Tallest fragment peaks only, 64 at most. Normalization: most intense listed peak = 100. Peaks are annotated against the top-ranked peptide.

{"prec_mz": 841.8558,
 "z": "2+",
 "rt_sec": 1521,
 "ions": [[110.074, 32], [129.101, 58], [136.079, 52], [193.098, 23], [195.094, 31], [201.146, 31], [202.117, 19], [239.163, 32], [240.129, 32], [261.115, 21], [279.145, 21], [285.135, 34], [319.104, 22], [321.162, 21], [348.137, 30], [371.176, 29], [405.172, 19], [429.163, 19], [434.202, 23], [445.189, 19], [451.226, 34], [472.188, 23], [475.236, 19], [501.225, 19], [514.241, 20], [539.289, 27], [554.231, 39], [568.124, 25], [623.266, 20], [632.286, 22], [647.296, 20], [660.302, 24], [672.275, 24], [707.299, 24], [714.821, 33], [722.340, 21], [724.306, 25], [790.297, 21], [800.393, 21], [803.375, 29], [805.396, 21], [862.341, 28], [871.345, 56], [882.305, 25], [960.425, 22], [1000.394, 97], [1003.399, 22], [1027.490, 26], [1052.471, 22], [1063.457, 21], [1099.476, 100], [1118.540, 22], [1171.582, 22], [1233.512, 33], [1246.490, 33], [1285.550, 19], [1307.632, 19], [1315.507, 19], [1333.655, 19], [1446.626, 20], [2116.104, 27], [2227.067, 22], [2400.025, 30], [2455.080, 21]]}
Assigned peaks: {"554.231": "b5", "871.345": "b8", "1000.394": "b9", "1099.476": "b10", "1246.490": "b11", "1446.626": "b13", "724.306": "b7-H2O", "1315.507": "b12-H2O", "714.821": "b13-H2O²⁺", "445.189": "SEEV internal", "110.074": "immonium H"}
Best hit: HLGDMTSEEVM(+15.99)SLMS
Assignment confidence: 90%
Modified residues: oxidation on M11; Formula: C67H111N17O27S3; Theoretical neutral mass: 1681.6997 Da; Error: -1.6 ppm; Intensity explained: 26%; Bond coverage: 6 of 14; Protein: Cathepsin S (CTSS, P25774); Species: Homo sapiens; Measured neutral mass: 1681.697 Da; Order not shown by the fragments: H1-M5, T6-E8, S12-L13, M14-S15

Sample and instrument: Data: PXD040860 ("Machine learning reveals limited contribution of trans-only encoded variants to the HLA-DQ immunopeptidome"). Sample source (organism): Homo sapiens. Experimental condition: run type: fraction series; strain: IHW09093; material: HLA-homozygous B lymphoblastoid cells; medium: RPMI with 15% fetal bovine serum and sodium pyruvate; extract: HLA-DQ-bound peptides (SPVL3 antibody affinity eluate); fraction: RP-HPLC fraction 24. These are peptides measured without any protease digest. Source instrument: TripleTOF 5600.